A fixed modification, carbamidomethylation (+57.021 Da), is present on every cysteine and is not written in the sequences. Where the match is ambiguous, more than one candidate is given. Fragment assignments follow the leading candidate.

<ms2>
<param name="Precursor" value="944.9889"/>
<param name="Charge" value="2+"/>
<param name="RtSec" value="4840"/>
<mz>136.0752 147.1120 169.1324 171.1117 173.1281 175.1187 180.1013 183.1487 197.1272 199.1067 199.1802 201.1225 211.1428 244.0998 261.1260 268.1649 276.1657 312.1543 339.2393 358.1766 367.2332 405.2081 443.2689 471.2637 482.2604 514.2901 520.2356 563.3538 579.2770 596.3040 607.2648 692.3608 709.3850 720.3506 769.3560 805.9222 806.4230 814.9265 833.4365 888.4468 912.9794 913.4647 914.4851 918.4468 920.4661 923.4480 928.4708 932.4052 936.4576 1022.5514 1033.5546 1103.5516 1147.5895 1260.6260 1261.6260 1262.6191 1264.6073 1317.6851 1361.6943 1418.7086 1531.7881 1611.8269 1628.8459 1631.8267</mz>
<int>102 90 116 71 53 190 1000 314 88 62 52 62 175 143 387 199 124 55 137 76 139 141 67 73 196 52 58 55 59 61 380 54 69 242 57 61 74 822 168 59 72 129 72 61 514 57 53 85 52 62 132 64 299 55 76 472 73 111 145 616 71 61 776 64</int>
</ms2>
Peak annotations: [(175.1187, "y_1 +R"), (276.1657, "y_2 +T"), (405.2081, "y_3 +E"), (520.2356, "y_4 +D"), (607.2648, "y_5 +S"), (720.3506, "y_6 +I"), (833.4365, "y_7 +L"), (920.4661, "y_8 +S"), (1033.5546, "y_9 +L"), (1147.5895, "y_10 +N"), (1262.6191, "y_11 +D"), (1361.6943, "y_12 +V"), (1418.7086, "y_13 +G"), (1531.7881, "y_14 +L"), (1628.8459, "y_15 +P"), (814.9265, "y_15^2"), (888.4468, "y_16^2 +M[Oxidation]"), (261.1260, "b_2 +LM[Oxidation]"), (358.1766, "b_3 +P"), (471.2637, "b_4 +L"), (1611.8269, "y_15-NH3"), (805.9222, "y_15-H2O^2"), (197.1272, "b_2-CH4SO"), (563.3538, "b_6-CH4SO"), (443.2689, "a_4"), (171.1117, "int. LG"), (173.1281, "int. LS-CO"), (183.1487, "int. PL-CO"), (201.1225, "int. LS"), (211.1428, "int. PL"), (268.1649, "int. PLG"), (367.2332, "int. PLGV"), (482.2604, "int. PLGVD"), (596.3040, "int. PLGVDN"), (806.4230, "y_15-H2O^2 iso1")]
Proposed sequence: LM[Oxidation]PLGVDNLSLISDETR (0.99)
Mods: oxidation on M2; Formula: C80H137N21O29S; Calculated monoisotopic mass: 1887.9612 Da; Precursor error: +1.1 ppm; Intensity explained: 70%; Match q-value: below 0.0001; Stretches of unproven order: none

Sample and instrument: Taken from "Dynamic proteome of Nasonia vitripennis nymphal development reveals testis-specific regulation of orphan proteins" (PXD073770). The sample derives from Nasonia vitripennis. The digest was prepared with trypsin. Which instrument? Q Exactive HF.